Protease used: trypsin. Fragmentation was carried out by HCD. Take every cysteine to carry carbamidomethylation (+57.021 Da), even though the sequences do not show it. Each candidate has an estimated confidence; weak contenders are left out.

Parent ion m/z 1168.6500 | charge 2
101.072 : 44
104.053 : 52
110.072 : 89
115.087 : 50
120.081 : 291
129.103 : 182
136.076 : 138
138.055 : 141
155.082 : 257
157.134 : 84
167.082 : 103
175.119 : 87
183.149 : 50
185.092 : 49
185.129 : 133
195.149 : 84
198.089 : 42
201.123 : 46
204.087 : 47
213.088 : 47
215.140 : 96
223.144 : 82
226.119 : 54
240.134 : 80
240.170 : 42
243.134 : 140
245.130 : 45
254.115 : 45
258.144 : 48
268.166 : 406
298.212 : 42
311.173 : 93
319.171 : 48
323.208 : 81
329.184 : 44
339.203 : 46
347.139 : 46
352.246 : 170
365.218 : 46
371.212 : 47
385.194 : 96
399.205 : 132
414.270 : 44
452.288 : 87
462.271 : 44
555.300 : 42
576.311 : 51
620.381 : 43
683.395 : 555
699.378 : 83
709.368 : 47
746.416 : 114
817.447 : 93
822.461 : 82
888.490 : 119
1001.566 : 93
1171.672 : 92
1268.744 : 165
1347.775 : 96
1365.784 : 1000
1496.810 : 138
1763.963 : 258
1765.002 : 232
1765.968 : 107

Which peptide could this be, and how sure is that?
1. ALLGSMPGLMPPGLLAAAVSGLGSR - 99%

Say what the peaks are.
175.119 y1, 319.171 y3, 576.311 y6, 746.416 y8, 817.447 y9, 888.490 y10, 1001.566 y11, 1171.672 y13, 1268.744 y14, 1365.784 y15, 683.395 y15^2, 1496.810 y16, 1763.963 y19, 185.129 b2, 298.212 b3, 1347.775 y15-H2O, 555.300 b6-H2O, 709.368 b8-H2O, 822.461 b9-H2O, 157.134 a2, 155.082 int PG, 240.134 int LGS-H2O, 245.130 int LM, 258.144 int LGS, 268.166 int PGL, 329.184 int AAVS, 365.218 int PPGL, 399.205 int MPGL, 452.288 int PGLLA, 104.053 M immonium